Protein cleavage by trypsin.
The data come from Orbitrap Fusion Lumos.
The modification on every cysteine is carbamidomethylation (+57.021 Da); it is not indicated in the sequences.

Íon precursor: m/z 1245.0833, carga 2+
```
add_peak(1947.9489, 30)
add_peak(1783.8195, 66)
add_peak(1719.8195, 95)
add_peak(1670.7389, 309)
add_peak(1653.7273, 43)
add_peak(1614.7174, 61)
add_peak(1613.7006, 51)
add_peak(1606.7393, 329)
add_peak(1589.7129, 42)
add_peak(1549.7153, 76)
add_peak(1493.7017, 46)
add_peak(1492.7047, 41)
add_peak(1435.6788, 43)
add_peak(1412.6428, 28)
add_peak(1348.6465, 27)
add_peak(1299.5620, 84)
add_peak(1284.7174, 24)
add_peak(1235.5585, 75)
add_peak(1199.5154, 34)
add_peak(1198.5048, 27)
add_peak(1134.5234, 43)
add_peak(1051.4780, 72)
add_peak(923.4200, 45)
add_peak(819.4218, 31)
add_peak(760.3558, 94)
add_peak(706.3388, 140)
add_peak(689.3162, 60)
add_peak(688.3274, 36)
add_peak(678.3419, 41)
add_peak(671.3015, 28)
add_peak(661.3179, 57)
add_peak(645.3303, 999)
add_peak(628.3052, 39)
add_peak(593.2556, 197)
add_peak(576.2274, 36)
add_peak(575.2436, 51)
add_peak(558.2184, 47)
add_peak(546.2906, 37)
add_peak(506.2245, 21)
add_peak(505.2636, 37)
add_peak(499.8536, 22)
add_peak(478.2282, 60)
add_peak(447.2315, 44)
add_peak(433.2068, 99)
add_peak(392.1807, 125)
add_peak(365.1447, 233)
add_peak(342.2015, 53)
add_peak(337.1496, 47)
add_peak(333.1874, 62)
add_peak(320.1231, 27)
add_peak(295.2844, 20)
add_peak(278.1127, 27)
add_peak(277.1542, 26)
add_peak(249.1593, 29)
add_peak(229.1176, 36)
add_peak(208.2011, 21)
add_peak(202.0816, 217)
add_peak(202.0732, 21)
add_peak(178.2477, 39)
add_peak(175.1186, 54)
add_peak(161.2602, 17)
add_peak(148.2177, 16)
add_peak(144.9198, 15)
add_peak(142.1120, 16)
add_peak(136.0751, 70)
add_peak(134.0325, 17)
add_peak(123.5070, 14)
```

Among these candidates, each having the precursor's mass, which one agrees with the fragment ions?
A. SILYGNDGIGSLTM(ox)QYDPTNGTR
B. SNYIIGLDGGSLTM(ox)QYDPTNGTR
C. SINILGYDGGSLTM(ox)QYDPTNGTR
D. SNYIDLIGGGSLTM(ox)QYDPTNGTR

Answer: D
Per candidate, the matched b and y ions number 10 for A, 14 for B, 11 for C and 18 for D.

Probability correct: 0.99
Annotated peaks: y1 at 175.12, y3 at 333.19, y4 at 447.23, y6 at 645.33, y7 at 760.36, y8 at 923.42, y9 at 1051.48, y10 at 1198.50, y11 at 1299.56, y12 at 1412.64, y16 at 1670.74, y17 at 1783.82, b2 at 202.08, b3 at 365.14, b4 at 478.23, b5 at 593.26, b6 at 706.34, b7 at 819.42, y6-NH3 at 628.31, y11-CH4SO at 1235.56, y12-CH4SO at 1348.65, y13-CH4SO at 1435.68, y14-CH4SO at 1492.70, y16-CH4SO at 1606.74, y16-NH3 at 1653.73, y17-CH4SO at 1719.82, b5-H2O at 575.24, b5-NH3 at 576.23, b6-H2O at 688.33, b6-NH3 at 689.32, b15-NH3 at 1549.72, a3 at 337.15, a6 at 678.34, int ID at 229.12, int YI-CO at 249.16, int YI at 277.15, int NY at 278.11, int IDL at 342.20, int YID at 392.18, int YIDL at 505.26, int NYID at 506.22, Imm-Y at 136.08, y10 iso1 at 1199.52, y14-CH4SO iso1 at 1493.70